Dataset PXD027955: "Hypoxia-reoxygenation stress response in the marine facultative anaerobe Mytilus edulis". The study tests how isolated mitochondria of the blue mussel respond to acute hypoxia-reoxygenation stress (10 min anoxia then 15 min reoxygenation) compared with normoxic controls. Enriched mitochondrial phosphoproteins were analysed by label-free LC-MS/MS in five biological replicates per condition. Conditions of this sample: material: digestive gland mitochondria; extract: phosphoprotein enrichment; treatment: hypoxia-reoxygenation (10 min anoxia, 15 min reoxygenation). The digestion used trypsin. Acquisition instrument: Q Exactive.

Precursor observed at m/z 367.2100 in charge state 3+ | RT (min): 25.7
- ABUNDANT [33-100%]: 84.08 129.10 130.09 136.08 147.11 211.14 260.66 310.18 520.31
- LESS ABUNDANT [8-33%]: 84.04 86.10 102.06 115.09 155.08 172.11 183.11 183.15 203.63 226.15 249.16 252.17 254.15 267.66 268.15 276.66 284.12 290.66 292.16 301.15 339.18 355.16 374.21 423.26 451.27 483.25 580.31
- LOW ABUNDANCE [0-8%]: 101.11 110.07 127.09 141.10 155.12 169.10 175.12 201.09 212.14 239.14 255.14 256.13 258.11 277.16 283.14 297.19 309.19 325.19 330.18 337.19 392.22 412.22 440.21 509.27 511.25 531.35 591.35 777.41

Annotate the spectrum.
84.04: Imm-E-H2O
84.08: Imm-K-NH3
86.10: Imm-L/I
101.11: Imm-K
102.06: Imm-E
127.09: PG-CO internal
129.10: y1-H2O
130.09: y1-NH3
136.08: Imm-Y
141.10: AP-CO internal
147.11: y1
155.08: PG internal
169.10: AP internal
183.15: PL-CO internal
201.09: EA internal
211.14: PL internal
226.15: b2
255.14: b5^2+
258.11: GEA internal
260.66: y4^2+
284.12: PGE internal
290.66: b6^2+
292.16: y2-H2O
310.18: y2
330.18: b7-H2O^2+
339.18: b7^2+
355.16: PGEA internal
374.21: PLY internal
412.22: KPGE internal
423.26: y3
509.27: b5
520.31: y4
580.31: b6
591.35: y5
777.41: y7

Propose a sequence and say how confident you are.
PKPGEAPLYK (prob. 0.99)

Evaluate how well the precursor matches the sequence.
The deviation from the calculated m/z of 367.2097 is +0.7 ppm.

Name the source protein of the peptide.
SLC25A20_29 (MEDL_25541, A0A8S3RPJ2), residues 41 to 50.

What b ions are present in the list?
b2, b5, b6 and b7.

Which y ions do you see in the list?
y1, y2, y3, y4, y5 and y7.